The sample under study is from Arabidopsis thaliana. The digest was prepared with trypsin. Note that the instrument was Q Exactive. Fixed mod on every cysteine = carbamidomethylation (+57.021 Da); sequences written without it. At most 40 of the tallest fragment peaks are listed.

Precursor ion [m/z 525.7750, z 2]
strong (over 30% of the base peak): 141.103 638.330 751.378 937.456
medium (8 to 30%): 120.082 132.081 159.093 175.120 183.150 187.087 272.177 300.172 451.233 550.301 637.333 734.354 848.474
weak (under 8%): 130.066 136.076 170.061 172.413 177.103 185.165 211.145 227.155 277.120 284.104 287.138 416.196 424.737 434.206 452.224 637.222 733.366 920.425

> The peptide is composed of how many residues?
The peptide has 8 residues.

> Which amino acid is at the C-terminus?
Arginine (R).

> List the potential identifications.
1. IWNSVFER: 99%

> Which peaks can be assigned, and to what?
Imm-F 120.082 | Imm-W 159.093 | y1 175.120 | a2 272.177 | FE internal 277.120 | y2-NH3 287.138 | b2 300.172 | y3-NH3 434.206 | y3 451.233 | y4 550.301 | y5 637.333 | y6-H2O 733.366 | y6-NH3 734.354 | y6 751.378 | y7-NH3 920.425 | y7 937.456

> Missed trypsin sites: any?
No.

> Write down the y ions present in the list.
y1, y3, y4, y5, y6 and y7.

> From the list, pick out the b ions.
b2.

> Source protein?
Malate synthase (MLS, Q9LZC3), residues 238 to 245; number of other genes with the same peptide: 3.